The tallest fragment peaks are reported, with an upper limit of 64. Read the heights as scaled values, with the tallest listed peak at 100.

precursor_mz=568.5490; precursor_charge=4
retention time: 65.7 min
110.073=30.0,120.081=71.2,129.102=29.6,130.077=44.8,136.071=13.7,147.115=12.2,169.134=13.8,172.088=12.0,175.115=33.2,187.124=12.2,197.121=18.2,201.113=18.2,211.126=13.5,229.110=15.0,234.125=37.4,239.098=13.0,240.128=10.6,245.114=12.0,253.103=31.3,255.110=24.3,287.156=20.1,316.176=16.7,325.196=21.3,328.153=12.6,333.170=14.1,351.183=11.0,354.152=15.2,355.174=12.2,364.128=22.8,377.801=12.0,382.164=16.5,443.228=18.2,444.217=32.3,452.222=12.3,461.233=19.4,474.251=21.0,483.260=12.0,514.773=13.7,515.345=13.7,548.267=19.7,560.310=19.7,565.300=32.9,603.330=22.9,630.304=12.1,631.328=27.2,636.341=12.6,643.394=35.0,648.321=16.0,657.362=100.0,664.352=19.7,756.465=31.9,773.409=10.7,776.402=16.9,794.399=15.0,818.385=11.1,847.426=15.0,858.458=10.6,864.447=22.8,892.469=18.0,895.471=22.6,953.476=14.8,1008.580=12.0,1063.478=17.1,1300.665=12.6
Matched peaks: y1 +K 147.115, y4 +QGE 461.233, y5 +V 560.310, y6 +P 657.362, y8 +TH 895.471, b4 565.300, b5 +V 664.352, b7 +PM 892.469, y1-H2O 129.102, y4-H2O 443.228, y4-NH3 444.217, y7-H2O 776.402, b4-NH3 548.267, b15-H2O(2+) 847.426, a2 234.125, Imm-H 110.073, Imm-F 120.081
Match: NFFRVPMVNGTITHPVQGEK (high, 90%)
PTMs: none | Formula: C102H159N29O28S | Mass error: +1.7 ppm | Intensity explained: 39% | Bonds covered: 8 of 19 | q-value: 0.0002 | Protein match: Small ribosomal subunit protein uS5 (rpsE, Q8NSX5) | Neutral mass: 2270.167 Da | Order not shown by the fragments: N1-R4, P6-M7, V8-I12, T13-H14, Q17-E19

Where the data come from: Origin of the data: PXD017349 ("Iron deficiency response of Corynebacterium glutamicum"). Derived from Corynebacterium glutamicum ATCC 13032. Sample conditions: strain: ATCC 13032; genotype: wild type; material: cells; medium: glucose minimal medium; time: late exponential phase; treatment: regular iron; dose: 36 µM iron. Proteins were proteolysed with trypsin. The mass spectrometer was TripleTOF 6600.